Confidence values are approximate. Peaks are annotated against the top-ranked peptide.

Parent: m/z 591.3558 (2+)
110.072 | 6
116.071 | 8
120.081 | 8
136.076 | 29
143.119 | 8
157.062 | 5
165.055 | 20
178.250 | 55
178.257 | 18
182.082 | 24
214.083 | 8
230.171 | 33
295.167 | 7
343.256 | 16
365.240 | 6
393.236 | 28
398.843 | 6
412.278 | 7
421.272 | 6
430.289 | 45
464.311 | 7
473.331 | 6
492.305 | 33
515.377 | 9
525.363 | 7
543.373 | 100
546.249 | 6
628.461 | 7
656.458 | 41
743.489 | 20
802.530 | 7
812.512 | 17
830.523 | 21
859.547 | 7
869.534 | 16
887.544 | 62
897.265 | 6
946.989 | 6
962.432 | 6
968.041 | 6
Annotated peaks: 182.082 -> y1 +Y | 295.167 -> y2 +L | 343.256 -> b1 +[+229.1629]-L | 430.289 -> b2 +S | 543.373 -> b3 +L | 656.458 -> b4 +I | 743.489 -> b5 +S | 830.523 -> b6 +S | 887.544 -> b7 +G | 412.278 -> b2-H2O | 525.363 -> b3-H2O | 812.512 -> b6-H2O | 869.534 -> b7-H2O | 515.377 -> a3 | 628.461 -> a4 | 802.530 -> a6 | 859.547 -> a7 | 136.076 -> Imm-Y | 230.171 -> intact tag
Rank 1: [+229.1629]-LSLISSGLY
P(correct): 0.99
Other contenders: none found
Calculated mass: 1180.6906 Da | Error: +5.4 ppm | Bonds covered: 8 of 8 | Organism: Desulfitobacterium hafniense | Measured neutral mass: 1180.697 Da | Cleavage: one end was not made by the enzyme | Order not fixed by the main ion series: none

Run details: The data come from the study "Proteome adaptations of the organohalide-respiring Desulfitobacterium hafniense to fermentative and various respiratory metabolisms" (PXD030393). The sample material stems from Desulfitobacterium hafniense DCB-2. Sample details: strain: DCB-2; material: cells; extract: OFF-Gel peptide fraction; fraction: 05. Digestion was done with trypsin. Fragmentation by HCD; spectra measured on Orbitrap Fusion Lumos.